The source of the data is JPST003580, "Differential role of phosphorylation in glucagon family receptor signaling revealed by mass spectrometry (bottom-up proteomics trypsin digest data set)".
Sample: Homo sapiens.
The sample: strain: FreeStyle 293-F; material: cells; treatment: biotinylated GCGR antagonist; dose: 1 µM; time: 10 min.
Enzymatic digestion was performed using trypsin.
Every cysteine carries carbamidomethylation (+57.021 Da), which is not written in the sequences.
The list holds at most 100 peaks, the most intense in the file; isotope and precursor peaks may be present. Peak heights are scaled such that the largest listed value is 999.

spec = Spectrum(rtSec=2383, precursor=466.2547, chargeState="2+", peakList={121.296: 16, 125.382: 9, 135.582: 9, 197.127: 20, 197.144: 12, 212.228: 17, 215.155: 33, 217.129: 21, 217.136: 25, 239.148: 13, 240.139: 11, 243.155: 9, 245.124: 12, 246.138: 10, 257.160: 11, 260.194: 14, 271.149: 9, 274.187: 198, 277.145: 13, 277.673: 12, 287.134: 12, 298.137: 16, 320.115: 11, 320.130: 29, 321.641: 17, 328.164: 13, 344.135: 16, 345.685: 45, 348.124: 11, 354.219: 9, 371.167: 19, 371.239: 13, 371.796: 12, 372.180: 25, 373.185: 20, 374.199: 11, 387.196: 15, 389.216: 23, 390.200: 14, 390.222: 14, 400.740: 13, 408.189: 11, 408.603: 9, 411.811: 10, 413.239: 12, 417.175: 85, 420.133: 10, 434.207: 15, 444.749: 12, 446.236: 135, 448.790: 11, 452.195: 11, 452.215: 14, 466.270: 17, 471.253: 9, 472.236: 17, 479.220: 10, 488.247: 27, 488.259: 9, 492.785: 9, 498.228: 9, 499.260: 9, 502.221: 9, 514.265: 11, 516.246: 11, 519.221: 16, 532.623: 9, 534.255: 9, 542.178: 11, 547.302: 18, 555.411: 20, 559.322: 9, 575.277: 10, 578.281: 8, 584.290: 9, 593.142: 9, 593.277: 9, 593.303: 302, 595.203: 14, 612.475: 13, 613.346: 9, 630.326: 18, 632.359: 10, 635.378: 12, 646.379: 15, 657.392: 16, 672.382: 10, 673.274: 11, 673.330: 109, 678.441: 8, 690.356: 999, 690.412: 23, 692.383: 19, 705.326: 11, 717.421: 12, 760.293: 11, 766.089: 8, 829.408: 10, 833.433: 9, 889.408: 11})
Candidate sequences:
* QIPFGDVR: almost certain
Modifications: none; Molecular formula: C42H66N12O12; Monoisotopic mass: 930.4923 Da; Share of listed intensity explained: 62%; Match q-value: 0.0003; Residues the ladder does not order: Q1-I2, V7-R8
Fragment assignments: 274.187 -> y2 | 389.216 -> y3 | 446.236 -> y4 | 593.303 -> y5 | 690.356 -> y6 | 345.685 -> y6(2+) | 257.160 -> y2-17 | 673.330 -> y6-17 | 417.175 -> int. PFGD | 516.246 -> int. PFGDV